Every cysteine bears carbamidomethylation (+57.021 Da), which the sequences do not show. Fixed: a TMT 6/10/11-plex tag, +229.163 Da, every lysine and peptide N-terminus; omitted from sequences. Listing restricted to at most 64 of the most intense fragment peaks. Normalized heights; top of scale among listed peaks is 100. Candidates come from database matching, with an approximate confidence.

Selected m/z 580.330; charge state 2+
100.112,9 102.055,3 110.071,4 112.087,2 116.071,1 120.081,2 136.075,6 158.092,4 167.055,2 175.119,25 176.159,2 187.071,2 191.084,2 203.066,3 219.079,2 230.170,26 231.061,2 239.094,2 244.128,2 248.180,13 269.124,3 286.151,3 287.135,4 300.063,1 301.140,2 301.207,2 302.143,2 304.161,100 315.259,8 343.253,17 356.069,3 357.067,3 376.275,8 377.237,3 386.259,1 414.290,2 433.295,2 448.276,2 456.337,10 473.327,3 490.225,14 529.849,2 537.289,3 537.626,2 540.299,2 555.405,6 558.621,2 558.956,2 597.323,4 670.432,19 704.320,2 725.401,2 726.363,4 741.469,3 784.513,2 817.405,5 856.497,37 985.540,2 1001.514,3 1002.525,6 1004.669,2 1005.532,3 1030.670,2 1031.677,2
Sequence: LLVDADER
Confidence: firm, 99%
Modifications: only the fixed ones
Elemental formula: C47[13C]4H87N12[15N]O17
Monoisotopic mass: 1158.6447 Da
Share of listed intensity explained: 69%
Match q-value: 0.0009
Order not fixed by the main ion series: none
Assigned peaks:
100.112,9 [?] 102.055,3 [imm(E)] 110.071,4 [?] 112.087,2 [imm(R-NH3)] 116.071,1 [?] 120.081,2 [?] 136.075,6 [?] 158.092,4 [y1-NH3] 167.055,2 [?] 175.119,25 [y1] 176.159,2 [?] 187.071,2 [DA internal] 191.084,2 [?] 203.066,3 [?] 219.079,2 [?] 230.170,26 [whole tag] 231.061,2 [?] 239.094,2 [?] 244.128,2 [?] 248.180,13 [?] 269.124,3 [?] 286.151,3 [y2-H2O] 287.135,4 [y2-NH3] 300.063,1 [?] 301.140,2 [?] 301.207,2 [?] 302.143,2 [?] 304.161,100 [y2] 315.259,8 [a1] 343.253,17 [b1] 356.069,3 [?] 357.067,3 [?] 376.275,8 [?] 377.237,3 [?] 386.259,1 [?] 414.290,2 [?] 433.295,2 [?] 448.276,2 [?] 456.337,10 [b2] 473.327,3 [?] 490.225,14 [y4] 529.849,2 [?] 537.289,3 [?] 537.626,2 [?] 540.299,2 [?] 555.405,6 [b3] 558.621,2 [?] 558.956,2 [?] 597.323,4 [?] 670.432,19 [b4] 704.320,2 [y6] 725.401,2 [?] 726.363,4 [?] 741.469,3 [b5] 784.513,2 [?] 817.405,5 [y7] 856.497,37 [b6] 985.540,2 [b7] 1001.514,3 [?] 1002.525,6 [?] 1004.669,2 [?] 1005.532,3 [?] 1030.670,2 [?] 1031.677,2 [?]

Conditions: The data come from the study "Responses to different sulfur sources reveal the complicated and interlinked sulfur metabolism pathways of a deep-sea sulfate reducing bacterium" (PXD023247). Source organism: Oceanidesulfovibrio marinus. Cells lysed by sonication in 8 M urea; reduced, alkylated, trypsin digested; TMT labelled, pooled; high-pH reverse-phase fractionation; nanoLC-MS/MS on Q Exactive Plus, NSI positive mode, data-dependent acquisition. The sample: run type: fraction series; strain: CS1; material: cells. Protease for the digest: trypsin. Setup: Q Exactive Plus, HCD.